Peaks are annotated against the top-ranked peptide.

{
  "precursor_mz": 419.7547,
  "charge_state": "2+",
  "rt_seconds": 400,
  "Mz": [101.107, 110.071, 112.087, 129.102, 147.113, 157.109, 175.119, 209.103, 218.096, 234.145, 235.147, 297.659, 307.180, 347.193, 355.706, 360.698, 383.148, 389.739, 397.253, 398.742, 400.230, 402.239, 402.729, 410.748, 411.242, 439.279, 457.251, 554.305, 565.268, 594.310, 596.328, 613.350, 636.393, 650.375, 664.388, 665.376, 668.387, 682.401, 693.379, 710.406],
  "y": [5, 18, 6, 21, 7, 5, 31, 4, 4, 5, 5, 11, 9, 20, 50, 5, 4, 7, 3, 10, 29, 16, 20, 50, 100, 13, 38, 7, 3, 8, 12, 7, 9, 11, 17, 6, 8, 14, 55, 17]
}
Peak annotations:
175.119 → y1 +R
400.230 → y4 +PGA
613.350 → y6 +GR
307.180 → y6^2
710.406 → y7 +P
355.706 → y7^2
439.279 → b4
664.388 → b7 +PGA
157.109 → y1-H2O
596.328 → y6-NH3
693.379 → y7-NH3
347.193 → y7-NH3^2
101.107 → a1
636.393 → a7
410.748 → parent-H2O^2
411.242 → parent-NH3^2
112.087 → Imm-R-NH3
Call: KPGRPGAR (0.99)
Modified residues: none
Intensity explained: 65%
Taxon: Akkermansia muciniphila
Neutral mass: 837.495 Da
Order taken from the database: G3-R4, P5-A7

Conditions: Material from Akkermansia muciniphila ATCC BAA-835 was analysed. Experimental condition: strain: MucT (ATCC BAA-835); material: cells; medium: basal medium; treatment: vehicle control; time: 21 h. Digested with trypsin. Tandem mass spectra were obtained on Orbitrap Exploris 480 by means of HCD fragmentation.